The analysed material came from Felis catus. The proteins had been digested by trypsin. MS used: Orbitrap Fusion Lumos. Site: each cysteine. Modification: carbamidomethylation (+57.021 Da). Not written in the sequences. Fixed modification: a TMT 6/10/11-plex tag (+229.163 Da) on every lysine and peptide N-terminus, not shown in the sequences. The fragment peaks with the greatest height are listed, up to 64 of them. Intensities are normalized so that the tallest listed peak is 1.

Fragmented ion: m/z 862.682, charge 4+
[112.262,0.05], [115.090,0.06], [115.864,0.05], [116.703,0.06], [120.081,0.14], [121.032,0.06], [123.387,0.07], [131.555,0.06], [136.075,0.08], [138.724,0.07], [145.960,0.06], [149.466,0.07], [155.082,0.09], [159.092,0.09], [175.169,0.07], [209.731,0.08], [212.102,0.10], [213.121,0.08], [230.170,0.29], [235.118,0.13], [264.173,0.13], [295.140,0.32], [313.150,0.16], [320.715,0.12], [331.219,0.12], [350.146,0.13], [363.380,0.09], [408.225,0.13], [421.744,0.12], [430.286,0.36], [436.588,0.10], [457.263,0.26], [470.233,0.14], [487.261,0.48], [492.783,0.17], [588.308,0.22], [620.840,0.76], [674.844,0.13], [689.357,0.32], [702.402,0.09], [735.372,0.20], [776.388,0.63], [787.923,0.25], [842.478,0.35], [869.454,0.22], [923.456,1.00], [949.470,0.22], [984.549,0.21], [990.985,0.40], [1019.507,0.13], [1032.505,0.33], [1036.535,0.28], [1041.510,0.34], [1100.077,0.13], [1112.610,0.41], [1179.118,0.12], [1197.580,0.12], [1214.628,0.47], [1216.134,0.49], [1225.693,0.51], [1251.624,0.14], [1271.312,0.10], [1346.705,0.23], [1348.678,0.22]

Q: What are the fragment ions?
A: 120.081 (immonium F) | 136.075 (immonium Y) | 155.082 (int(PG)) | 212.102 (int(PGG)) | 230.170 (cleaved tag) | 235.118 (int(PH)) | 313.150 (int(TPGG)) | 331.219 (b1) | 350.146 (int(PHD)) | 430.286 (b2) | 470.233 (y5-17) | 487.261 (y5) | 588.308 (y6) | 674.844 (y14^2+) | 689.357 (y7) | 776.388 (y8) | 787.923 (b13^2+) | 842.478 (b6) | 869.454 (b14^2+) | 923.456 (y9) | 949.470 (b15^2+) | 984.549 (b8) | 990.985 (b16-18^2+) | 1019.507 (y10-17) | 1036.535 (y10) | 1041.510 (b17-18^2+) | 1112.610 (b9) | 1197.580 (b21-18^2+) | 1225.693 (b10) | 1251.624 (y13) | 1348.678 (y14)

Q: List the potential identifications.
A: TVPISDAAQLPHDYCTTPGGTLFSTTPGGTR
Chance of being right: 0.99
Other possibilities: none close

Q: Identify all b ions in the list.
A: b1, b2, b6, b8, b9, b10, b13, b14 and b15.

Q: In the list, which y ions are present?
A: y5, y6, y7, y8, y9, y10, y13 and y14.

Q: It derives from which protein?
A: Eukaryotic translation initiation factor 4E binding protein 2 (EIF4EBP2, A0ABI7YXI2), residues 21 to 51.